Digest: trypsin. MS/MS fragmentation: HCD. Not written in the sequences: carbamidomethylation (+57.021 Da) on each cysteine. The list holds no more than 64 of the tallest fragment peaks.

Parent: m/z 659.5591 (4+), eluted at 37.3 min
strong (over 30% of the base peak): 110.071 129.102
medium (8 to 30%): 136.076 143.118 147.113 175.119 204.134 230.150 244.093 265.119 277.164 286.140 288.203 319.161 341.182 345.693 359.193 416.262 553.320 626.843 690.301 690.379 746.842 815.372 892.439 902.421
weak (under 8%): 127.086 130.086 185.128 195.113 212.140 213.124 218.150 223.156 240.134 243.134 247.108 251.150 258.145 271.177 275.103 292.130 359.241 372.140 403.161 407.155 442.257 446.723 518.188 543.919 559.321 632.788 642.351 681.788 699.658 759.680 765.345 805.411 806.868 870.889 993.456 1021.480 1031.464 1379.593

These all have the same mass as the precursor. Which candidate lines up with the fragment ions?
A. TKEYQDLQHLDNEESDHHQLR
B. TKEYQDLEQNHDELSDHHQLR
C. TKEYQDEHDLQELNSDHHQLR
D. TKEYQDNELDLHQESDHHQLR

A; TKEYQDLQHLDNEESDHHQLR.

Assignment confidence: almost certain, 99%
Peak annotations: 110.071 is immonium H, 175.119 is y1, 553.320 is y4, 345.693 is y5²⁺, 416.262 is y3, 230.150 is b2, 690.379 is y5, 136.076 is immonium Y, 815.372 is y13²⁺, 288.203 is y2, 892.439 is y7, 359.193 is b3, 341.182 is b3-H2O, 746.842 is y12²⁺, 690.301 is y11²⁺, 244.093 is int(QD), 277.164 is y4²⁺, 213.124 is b2-NH3, 407.155 is int(YQD), 292.130 is int(YQ), 212.140 is b2-H2O, 993.456 is y16²⁺, 1021.480 is y8, 446.723 is y7²⁺, 632.788 is y10²⁺, 251.150 is int(HL), 1379.593 is y11, 870.889 is y14-NH3²⁺, 258.145 is int(KE), 765.345 is b6, 805.411 is y6, 681.788 is y11-NH3²⁺, 543.919 is y13³⁺, 271.177 is y2-NH3, 240.134 is int(KE-H2O), 223.156 is int(HL-CO), 759.680 is y18³⁺